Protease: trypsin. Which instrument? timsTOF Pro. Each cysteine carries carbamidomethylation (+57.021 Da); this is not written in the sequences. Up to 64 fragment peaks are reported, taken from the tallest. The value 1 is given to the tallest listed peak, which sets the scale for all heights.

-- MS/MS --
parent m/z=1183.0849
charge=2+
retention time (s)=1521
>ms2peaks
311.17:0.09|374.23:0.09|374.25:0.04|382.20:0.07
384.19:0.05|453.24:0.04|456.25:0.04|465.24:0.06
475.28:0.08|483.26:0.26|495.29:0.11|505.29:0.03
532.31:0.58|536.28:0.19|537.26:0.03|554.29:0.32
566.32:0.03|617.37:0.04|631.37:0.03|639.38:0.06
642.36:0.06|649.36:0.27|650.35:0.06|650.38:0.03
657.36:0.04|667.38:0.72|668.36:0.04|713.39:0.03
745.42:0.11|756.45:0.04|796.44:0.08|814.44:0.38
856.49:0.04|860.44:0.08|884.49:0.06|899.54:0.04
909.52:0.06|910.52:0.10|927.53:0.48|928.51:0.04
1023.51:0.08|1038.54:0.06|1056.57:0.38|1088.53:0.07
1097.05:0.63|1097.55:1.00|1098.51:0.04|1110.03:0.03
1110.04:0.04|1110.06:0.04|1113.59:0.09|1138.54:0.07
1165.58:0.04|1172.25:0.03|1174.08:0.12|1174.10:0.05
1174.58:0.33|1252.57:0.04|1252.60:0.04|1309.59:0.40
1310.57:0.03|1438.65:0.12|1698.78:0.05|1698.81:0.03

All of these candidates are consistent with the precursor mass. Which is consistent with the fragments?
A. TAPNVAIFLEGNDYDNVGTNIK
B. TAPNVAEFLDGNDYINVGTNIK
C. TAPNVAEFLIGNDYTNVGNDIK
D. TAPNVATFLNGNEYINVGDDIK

A, namely TAPNVAIFLEGNDYDNVGTNIK.

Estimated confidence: confident
Ions assigned:
y20^2+ isotope	1097.55
b7	667.38
y20^2+	1097.05
y5	532.31
b9	927.53
y12	1309.59
b10	1056.57
b8	814.44
prec-NH3^2+	1174.58
b6	554.29
b7-H2O	649.36
b5	483.26
b6-H2O	536.28
prec-H2O^2+	1174.08
y13	1438.65
y7	745.42
int. PNVAI	495.29
b9-NH3	910.52
y3	374.23
int. PNV	311.17
b11	1113.59
y4	475.28
y8	860.44
b8-H2O	796.44
y9	1023.51
y20-NH3^2+	1088.53
int. APNV	382.20
y10	1138.54
b7-NH3	650.35
b5-H2O	465.24
b9-H2O	909.52
b10-H2O	1038.54
int. PNVAIF	642.36
a7	639.38
y15	1698.78
b4	384.19
y11	1252.57
b6-NH3	537.26
y6	631.37